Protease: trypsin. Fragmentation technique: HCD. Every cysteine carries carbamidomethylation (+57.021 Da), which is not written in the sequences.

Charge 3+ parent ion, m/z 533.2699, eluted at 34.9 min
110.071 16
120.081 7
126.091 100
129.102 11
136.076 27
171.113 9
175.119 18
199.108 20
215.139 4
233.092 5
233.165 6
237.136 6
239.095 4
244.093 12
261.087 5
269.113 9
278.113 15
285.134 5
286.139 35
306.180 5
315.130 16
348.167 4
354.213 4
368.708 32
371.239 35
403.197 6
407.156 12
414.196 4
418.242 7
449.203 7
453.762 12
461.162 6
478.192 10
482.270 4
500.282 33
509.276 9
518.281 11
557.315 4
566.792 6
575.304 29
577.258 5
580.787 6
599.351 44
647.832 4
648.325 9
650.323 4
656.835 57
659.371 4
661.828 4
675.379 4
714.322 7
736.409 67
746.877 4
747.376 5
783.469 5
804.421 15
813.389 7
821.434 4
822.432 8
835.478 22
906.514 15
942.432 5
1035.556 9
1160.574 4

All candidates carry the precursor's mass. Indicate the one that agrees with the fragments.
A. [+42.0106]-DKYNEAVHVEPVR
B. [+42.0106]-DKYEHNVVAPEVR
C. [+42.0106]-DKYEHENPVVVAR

A fits best.

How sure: probable, 95%
Matched peaks:
* 175.119 = y1
* 371.239 = y3
* 500.282 = y4
* 599.351 = y5
* 736.409 = y6
* 368.708 = y6(2+)
* 835.478 = y7
* 418.242 = y7(2+)
* 906.514 = y8
* 453.762 = y8(2+)
* 1035.556 = y9
* 518.281 = y9(2+)
* 575.304 = y10(2+)
* 656.835 = y11(2+)
* 286.139 = b2
* 449.203 = b3
* 354.213 = y3-NH3
* 482.270 = y4-H2O
* 509.276 = y9-H2O(2+)
* 566.792 = y10-NH3(2+)
* 647.832 = y11-H2O(2+)
* 648.325 = y11-NH3(2+)
* 269.113 = b2-NH3
* 171.113 = int. AV
* 237.136 = int. VH
* 244.093 = int. NE
* 278.113 = int. YN
* 315.130 = int. NEA
* 407.156 = int. YNE
* 414.196 = int. NEAV
* 478.192 = int. YNEA
* 110.071 = H immonium
* 136.076 = Y immonium